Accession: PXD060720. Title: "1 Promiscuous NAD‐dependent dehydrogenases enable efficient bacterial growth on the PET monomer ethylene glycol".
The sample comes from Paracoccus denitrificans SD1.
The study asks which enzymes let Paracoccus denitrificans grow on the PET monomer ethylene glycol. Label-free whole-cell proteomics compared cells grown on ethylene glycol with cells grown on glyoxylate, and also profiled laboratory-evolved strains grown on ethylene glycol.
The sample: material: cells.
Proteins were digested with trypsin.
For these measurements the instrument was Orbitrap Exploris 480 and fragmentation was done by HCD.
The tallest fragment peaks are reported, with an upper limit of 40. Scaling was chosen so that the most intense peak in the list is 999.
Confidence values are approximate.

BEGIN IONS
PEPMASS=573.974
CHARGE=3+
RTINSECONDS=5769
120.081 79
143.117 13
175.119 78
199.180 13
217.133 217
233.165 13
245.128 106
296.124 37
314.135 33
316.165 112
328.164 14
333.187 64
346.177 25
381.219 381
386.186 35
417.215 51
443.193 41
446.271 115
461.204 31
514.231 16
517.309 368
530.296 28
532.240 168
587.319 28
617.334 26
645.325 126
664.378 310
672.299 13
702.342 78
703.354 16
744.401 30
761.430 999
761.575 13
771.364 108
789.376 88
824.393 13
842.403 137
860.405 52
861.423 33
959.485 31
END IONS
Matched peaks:
| m/z | ion |
|---|---|
| 175.119 | y(1)+ +R |
| 333.187 | y(3)+ +SA |
| 446.271 | y(4)+ +L |
| 517.309 | y(5)+ +A |
| 664.378 | y(6)+ +F |
| 761.430 | y(7)+ +P |
| 381.219 | y(7)++ |
| 314.135 | b(3)+ +DPT |
| 461.204 | b(4)+ +F |
| 532.240 | b(5)+ +A |
| 645.325 | b(6)+ +L |
| 702.342 | b(7)+ +G |
| 789.376 | b(8)+ +S |
| 959.485 | b(10)+ +AV |
| 316.165 | y(3)-NH3+ |
| 744.401 | y(7)-NH3+ |
| 296.124 | b(3)-H2O+ |
| 443.193 | b(4)-H2O+ |
| 514.231 | b(5)-H2O+ |
| 771.364 | b(8)-H2O+ |
| 842.403 | b(9)-H2O+ |
| 617.334 | a(6)+ |
| 217.133 | internal-PF-CO |
| 245.128 | internal-PF |
| 328.164 | internal-PTF-H2O |
| 346.177 | internal-PTF |
| 417.215 | internal-PTFA |
| 530.296 | internal-PTFAL |
| 587.319 | internal-PTFALG |
| 120.081 | Imm-F |
Peptide: DPTFALGSAVPFALSAR
Confidence: 99%
PTMs: none | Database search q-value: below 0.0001 | Protein: TRAP dicarboxylate transporter-DctP subunit (Pden_1563, A1B2B9) | Location: 114-130 | Species: Paracoccus denitrificans | Precursor neutral mass: 1718.900 Da